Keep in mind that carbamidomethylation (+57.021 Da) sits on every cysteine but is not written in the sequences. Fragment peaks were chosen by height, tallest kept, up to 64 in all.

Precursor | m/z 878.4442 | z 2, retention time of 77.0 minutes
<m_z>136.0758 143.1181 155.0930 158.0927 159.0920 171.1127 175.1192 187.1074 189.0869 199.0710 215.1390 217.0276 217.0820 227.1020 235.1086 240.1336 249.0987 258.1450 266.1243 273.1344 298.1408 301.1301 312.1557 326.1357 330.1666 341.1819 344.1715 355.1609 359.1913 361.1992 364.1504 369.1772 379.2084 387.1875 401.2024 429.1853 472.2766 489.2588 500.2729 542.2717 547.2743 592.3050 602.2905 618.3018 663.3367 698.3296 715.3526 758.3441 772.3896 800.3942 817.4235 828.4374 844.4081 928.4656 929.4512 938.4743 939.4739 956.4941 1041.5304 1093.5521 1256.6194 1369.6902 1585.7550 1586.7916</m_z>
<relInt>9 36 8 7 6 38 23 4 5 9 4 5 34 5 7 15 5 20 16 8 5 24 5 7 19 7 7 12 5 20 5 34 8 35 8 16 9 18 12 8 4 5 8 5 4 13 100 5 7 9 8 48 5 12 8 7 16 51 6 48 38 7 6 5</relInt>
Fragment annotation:
* 136.0758 = imm(Y)
* 143.1181 = a2
* 158.0927 = y1-NH3
* 159.0920 = imm(W)
* 171.1127 = b2
* 175.1192 = y1
* 187.1074 = int(VS)
* 189.0869 = int(SE-CO)
* 199.0710 = int(SE-H2O)
* 217.0820 = int(SE)
* 227.1020 = int(PE)
* 240.1336 = b3-H2O
* 258.1450 = b3
* 266.1243 = int(HQ)
* 273.1344 = int(YH-CO)
* 301.1301 = int(YH)
* 312.1557 = int(SEI-H2O)
* 330.1666 = int(SEI)
* 344.1715 = y2-NH3
* 355.1609 = int(PEQ)
* 359.1913 = a4
* 361.1992 = y2
* 369.1772 = b4-H2O
* 379.2084 = int(HQL)
* 387.1875 = b4
* 429.1853 = int(YHQ)
* 472.2766 = a5
* 489.2588 = y3
* 500.2729 = b5
* 542.2717 = int(IYHQ)
* 547.2743 = y8 2+
* 618.3018 = y4
* 663.3367 = b6
* 698.3296 = y5-NH3
* 715.3526 = y5
* 800.3942 = b7
* 828.4374 = y6
* 938.4743 = y7-H2O
* 939.4739 = y7-NH3
* 956.4941 = y7
* 1041.5304 = b9
* 1093.5521 = y8
* 1256.6194 = y9
* 1369.6902 = y10
Top hit: AVSEIYHQLPEQWR
Match confidence: 0.99
Runners-up: none
Modified residues: none
Elemental formula: C80H118N22O23
Cleavages seen: 12 of 13
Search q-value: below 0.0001
Protein: NADP-dependent L-serine/L-allo-threonine dehydrogenase (ydfG, B4EVX9)
Position in protein: 60-73
Organism: Proteus mirabilis
Observed mass: 1754.874 Da
Order taken from the database: A1-V2

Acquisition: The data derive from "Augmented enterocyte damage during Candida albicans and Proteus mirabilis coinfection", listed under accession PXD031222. Species in the dataset: Candida albicans and Proteus mirabilis HI4320. Experimental condition: strain: HI4320; medium: KBM cell culture medium; treatment: none (unconditioned medium); time: 5 h. Digestion: trypsin. The experiment used Q Exactive HF as its mass spectrometer.